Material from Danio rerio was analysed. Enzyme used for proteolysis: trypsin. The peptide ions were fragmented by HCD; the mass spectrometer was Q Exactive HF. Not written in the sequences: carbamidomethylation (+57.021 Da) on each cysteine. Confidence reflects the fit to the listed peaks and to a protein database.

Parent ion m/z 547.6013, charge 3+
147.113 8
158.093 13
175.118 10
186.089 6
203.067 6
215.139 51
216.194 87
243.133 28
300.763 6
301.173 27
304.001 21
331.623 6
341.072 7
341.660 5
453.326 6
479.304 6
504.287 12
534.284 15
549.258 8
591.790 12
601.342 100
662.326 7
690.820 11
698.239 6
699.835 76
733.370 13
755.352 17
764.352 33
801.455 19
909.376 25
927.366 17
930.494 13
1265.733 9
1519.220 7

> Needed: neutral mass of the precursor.
M = (m/z − 1.00728) × 3 = 1639.782 Da.

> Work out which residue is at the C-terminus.
Arginine (R).

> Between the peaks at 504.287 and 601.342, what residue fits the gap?
The peaks are 97.055 apart, matching proline (P) with residue mass 97.053.

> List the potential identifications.
1. LESEDHESIPSNKR	very high

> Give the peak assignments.
175.118	y1
504.287	y4
601.342	y5
301.173	y5(2+)
801.455	y7
930.494	y8
534.284	y9(2+)
591.790	y10(2+)
699.835	y12(2+)
764.352	y13(2+)
243.133	b2
927.366	b8
158.093	y1-NH3
690.820	y12-H2O(2+)
755.352	y13-H2O(2+)
215.139	a2

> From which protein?
Phosducin (pdca, F8W512), residues 29 to 42.

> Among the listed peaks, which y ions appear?
y1, y4, y5, y7, y8, y9, y10, y12 and y13.

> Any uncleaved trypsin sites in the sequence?
1, located after K13.